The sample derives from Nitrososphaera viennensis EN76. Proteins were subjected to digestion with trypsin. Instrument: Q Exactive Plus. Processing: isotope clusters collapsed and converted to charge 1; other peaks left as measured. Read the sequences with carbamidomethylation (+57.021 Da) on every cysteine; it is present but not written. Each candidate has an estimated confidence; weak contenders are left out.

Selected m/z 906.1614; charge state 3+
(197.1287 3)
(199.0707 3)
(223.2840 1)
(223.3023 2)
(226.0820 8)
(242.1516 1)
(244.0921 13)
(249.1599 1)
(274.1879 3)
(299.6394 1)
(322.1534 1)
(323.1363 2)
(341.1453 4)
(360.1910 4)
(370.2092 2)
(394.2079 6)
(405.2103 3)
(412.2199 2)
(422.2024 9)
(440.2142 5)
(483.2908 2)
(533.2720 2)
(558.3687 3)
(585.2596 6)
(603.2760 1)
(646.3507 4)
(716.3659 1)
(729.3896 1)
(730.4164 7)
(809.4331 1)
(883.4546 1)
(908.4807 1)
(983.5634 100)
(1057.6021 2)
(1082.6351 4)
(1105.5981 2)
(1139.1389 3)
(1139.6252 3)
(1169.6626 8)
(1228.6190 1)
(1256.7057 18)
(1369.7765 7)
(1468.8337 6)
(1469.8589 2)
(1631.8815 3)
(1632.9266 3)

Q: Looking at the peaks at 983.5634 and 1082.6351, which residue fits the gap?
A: That is a gap of 99.0717, so it matches valine (V) (residue mass 99.0684).

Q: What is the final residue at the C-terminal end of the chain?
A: It is arginine (R).

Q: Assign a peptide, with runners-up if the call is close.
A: ENPVYLQQLYVLSSVPGVGDKLAAR, firm

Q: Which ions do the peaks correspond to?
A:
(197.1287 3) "int. PV"
(199.0707 3) "?"
(223.2840 1) "?"
(223.3023 2) "?"
(226.0820 8) "b2-H2O"
(242.1516 1) "int. LQ"
(244.0921 13) "b2"
(249.1599 1) "?"
(274.1879 3) "?"
(299.6394 1) "?"
(322.1534 1) "?"
(323.1363 2) "b3-H2O"
(341.1453 4) "b3"
(360.1910 4) "int. PVY"
(370.2092 2) "int. LQQ"
(394.2079 6) "?"
(405.2103 3) "int. YLQ"
(412.2199 2) "a4"
(422.2024 9) "b4-H2O"
(440.2142 5) "b4"
(483.2908 2) "int. LQQL"
(533.2720 2) "int. YLQQ"
(558.3687 3) "y5"
(585.2596 6) "b5-H2O"
(603.2760 1) "b5"
(646.3507 4) "?"
(716.3659 1) "b6"
(729.3896 1) "int. PVYLQQ"
(730.4164 7) "y7"
(809.4331 1) "?"
(883.4546 1) "?"
(908.4807 1) "?"
(983.5634 100) "y10"
(1057.6021 2) "y20^2+"
(1082.6351 4) "y11"
(1105.5981 2) "?"
(1139.1389 3) "y21^2+"
(1139.6252 3) "?"
(1169.6626 8) "y12"
(1228.6190 1) "?"
(1256.7057 18) "y13"
(1369.7765 7) "y14"
(1468.8337 6) "y15"
(1469.8589 2) "?"
(1631.8815 3) "y16"
(1632.9266 3) "?"

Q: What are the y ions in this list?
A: y5, y7, y10, y11, y12, y13, y14, y15, y16, y20 and y21.